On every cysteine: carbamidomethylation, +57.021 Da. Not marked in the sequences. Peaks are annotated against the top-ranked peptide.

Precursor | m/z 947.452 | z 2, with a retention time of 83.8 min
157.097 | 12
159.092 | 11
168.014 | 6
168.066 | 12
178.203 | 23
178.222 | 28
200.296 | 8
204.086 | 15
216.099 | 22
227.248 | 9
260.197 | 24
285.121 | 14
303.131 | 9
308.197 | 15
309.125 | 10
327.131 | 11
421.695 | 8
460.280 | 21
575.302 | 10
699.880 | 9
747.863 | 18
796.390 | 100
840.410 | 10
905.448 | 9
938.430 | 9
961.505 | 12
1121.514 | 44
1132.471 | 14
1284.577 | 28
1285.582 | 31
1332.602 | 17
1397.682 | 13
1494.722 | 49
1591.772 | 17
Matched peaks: 260.197 y2; 460.280 y4; 575.302 y5; 1121.514 y10; 1284.577 y11; 1494.722 y13; 747.863 y13++; 1591.772 y14; 796.390 y14++; 216.099 b2; 303.131 b3; 285.121 b3-H2O; 308.197 int(PPL); 1285.582 y11 isotope
Peptide call: TNSPPLYCGSEIDAELK
P(correct): 99%
Chemical formula: C81H128N20O30S
Intensity explained: 62%
Observed mass: 1892.889 Da
Peptide ends: one end was not made by the enzyme
Stretches of unproven order: T1-N2, P5-L6, C8-I12, A14-E15, L16-K17

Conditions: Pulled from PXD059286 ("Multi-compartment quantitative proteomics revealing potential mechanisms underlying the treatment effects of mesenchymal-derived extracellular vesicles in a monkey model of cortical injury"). The biological material was derived from Macaca mulatta. Conditions of this sample: material: depleted plasma; health: cortical injury of primary motor cortex; time: 14 days after injury (before second infusion). Peptides were generated by digestion with trypsin. Mass spectrometer Orbitrap Fusion Lumos, fragmentation HCD.